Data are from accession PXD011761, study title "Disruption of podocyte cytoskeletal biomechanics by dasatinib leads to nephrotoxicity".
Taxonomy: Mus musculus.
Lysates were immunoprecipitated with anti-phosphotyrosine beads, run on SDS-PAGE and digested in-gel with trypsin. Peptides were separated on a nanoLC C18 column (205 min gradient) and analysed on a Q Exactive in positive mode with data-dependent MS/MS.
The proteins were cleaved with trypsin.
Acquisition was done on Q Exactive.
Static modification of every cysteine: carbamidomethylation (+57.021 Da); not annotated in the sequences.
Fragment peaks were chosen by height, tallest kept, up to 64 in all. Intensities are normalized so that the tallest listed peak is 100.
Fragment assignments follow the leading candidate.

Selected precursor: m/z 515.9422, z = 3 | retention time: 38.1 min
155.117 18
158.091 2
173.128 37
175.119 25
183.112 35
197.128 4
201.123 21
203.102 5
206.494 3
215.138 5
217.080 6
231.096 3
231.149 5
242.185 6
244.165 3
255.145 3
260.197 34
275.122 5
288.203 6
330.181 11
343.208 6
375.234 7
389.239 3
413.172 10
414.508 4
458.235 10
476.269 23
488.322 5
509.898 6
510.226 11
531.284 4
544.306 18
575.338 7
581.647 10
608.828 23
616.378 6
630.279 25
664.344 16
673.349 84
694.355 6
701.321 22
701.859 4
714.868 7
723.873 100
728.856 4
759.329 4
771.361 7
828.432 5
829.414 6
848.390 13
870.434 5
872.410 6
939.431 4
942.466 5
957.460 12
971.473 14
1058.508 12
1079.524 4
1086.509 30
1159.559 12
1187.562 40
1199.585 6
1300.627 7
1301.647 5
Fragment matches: 173.128 [a2], 183.112 [b2-H2O], 201.123 [b2], 203.102 [internal TE-CO], 217.080 [internal SE], 231.096 [internal TE], 242.185 [y2-H2O], 260.197 [y2], 389.239 [y3], 476.269 [y4], 544.306 [y9++], 575.338 [y5], 608.828 [y10++], 664.344 [y11-H2O++], 673.349 [y11++], 714.868 [y12-H2O++], 723.873 [y12++], 971.473 [b8]
Top hit: VTEENRELVSELK
ID confidence: 99%
Also possible: nothing close
Mods: none
Bond coverage: 8 of 12
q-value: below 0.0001
Protein match: Thrombospondin-1 (Thbs1, P35441)